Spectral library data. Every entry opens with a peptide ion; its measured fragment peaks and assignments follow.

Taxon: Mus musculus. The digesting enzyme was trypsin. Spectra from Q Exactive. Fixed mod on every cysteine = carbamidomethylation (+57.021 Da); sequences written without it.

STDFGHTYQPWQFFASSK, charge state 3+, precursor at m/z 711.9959
147.113  21% y1, 159.092  56% Imm-W, 161.092  46% y3²⁺, 171.077  22% b2-H2O, 175.119  12%, 189.087  37% b2,
195.088  25% int GH, 198.125  8% int QP-CO, 201.124  11%, 216.135  9% y2-H2O, 226.120  26% int QP, 234.145  24% y2,
237.124  9%, 256.145  66% int PW-CO, 276.134  10% int QF, 284.140  63% int PW, 286.104  32% b3-H2O, 295.145  9% int FF,
304.117  11% b3, 315.146  11% int WQ, 321.178  57% y3, 392.215  67% y4, 406.178  10%, 412.198  47% int QPW,
430.232  9%, 457.185  9% int DFGH, 463.704  9%, 477.218  10%, 485.699  27%, 486.207  11%,
530.236  10% int HTYQ, 539.283  73% y5, 541.345  38%, 549.272  32% y9²⁺, 558.232  13%, 617.268  14% a6,
645.265  12% b6, 654.433  27%, 670.294  11%, 686.355  100% y6, 702.338  9%, 716.310  10% b12-NH3²⁺,
721.297  9%, 734.323  10%, 746.313  28% b7, 763.411  22%, 796.391  13% y7-H2O, 797.384  35% y7-NH3,
814.408  69% y7, 824.537  60%, 841.451  22%, 849.355  20%, 891.366  30% b8-H2O, 892.358  9%,
908.390  9%, 909.367  20% b8, 910.383  9%, 926.409  12%, 937.619  23%, 1000.489  31% y8,
1001.478  25%, 1037.431  86% b9, 1097.548  47% y9, 1098.539  58%
Reliability: 99%

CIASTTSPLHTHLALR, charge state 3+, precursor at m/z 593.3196
129.103  7%, 133.043  11% a1, 147.113  4%, 155.118  6%, 159.077  2% int AS, 161.038  9%,
171.077  4%, 173.129  2%, 175.120  9% y1, 183.113  4%, 185.092  3% int SP, 201.106  7%,
228.117  3%, 229.101  10%, 239.115  2% int HT, 241.082  3%, 242.114  4%, 243.097  4%,
246.127  100% a2, 248.124  4%, 254.114  3%, 259.092  5%, 272.124  4%, 274.122  19% b2,
288.202  2% y2, 343.162  3%, 345.161  8% b3, 359.158  3%, 359.240  5% y3, 372.140  3%,
415.243  6% y7-H2O²⁺, 424.250  6% y7²⁺, 472.324  5% y4, 501.183  3%, 517.336  4%, 520.313  4% y9-H2O²⁺,
528.781  3%, 529.316  12% y9²⁺, 529.819  16% y9²⁺+i, 563.828  2% y10-H2O²⁺, 564.325  2% y10-NH3²⁺, 572.836  7% y10²⁺,
588.377  6%, 609.384  10% y5, 614.850  3% y11-NH3²⁺, 623.355  4% y11²⁺, 673.885  4% y12²⁺, 674.382  5% y12²⁺+i,
687.442  5%, 699.386  5%, 708.398  2% y13-H2O²⁺, 710.432  13% y6, 717.397  10% y13²⁺, 734.911  2%,
744.414  5% y14-NH3²⁺, 752.916  15% y14²⁺, 753.417  21% y14²⁺+i, 816.486  2%, 847.494  12% y7, 945.530  4%,
960.571  4% y8, 1057.628  20% y9, 1144.650  6% y10, 1245.707  3% y11
Reliability: 99%

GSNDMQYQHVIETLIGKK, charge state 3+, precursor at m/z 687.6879
145.061  35% b2, 147.113  61% y1, 169.134  26%, 175.119  44%, 181.097  29%, 186.124  74%,
187.144  23%, 197.129  25%, 201.124  36%, 204.135  24%, 215.139  30%, 229.119  25%,
230.077  54%, 237.134  25%, 245.096  31%, 249.099  23%, 275.208  25% y2, 285.135  41%,
298.177  27%, 305.183  39%, 332.230  98% y3, 356.120  23% b4-H2O, 392.215  50%, 412.147  32%,
414.176  28%, 429.184  35%, 445.314  54% y4, 477.217  54%, 533.758  26%, 555.276  31%,
569.353  68% y10²⁺, 598.282  34%, 603.326  29%, 655.794  44%, 659.445  43% y6, 666.353  25%,
683.337  25%, 698.305  27%, 714.915  53% y12²⁺, 715.419  53% y12²⁺+i, 717.349  24%, 718.351  27%,
740.358  96%, 748.829  38%, 769.940  28% y13-H2O²⁺, 770.441  88% y13-NH3²⁺, 778.940  24% y13²⁺, 785.337  28%,
788.492  64% y7, 832.385  25%, 839.428  48%, 844.470  38% y14²⁺, 844.966  51% y14²⁺+i, 901.582  100% y8,
901.979  45% y15²⁺, 902.458  25%, 952.505  30%, 959.506  25%, 962.477  23%, 963.480  24%,
1000.646  57% y9, 1015.486  34%, 1075.568  23%, 1137.703  66% y10
Reliability: 99%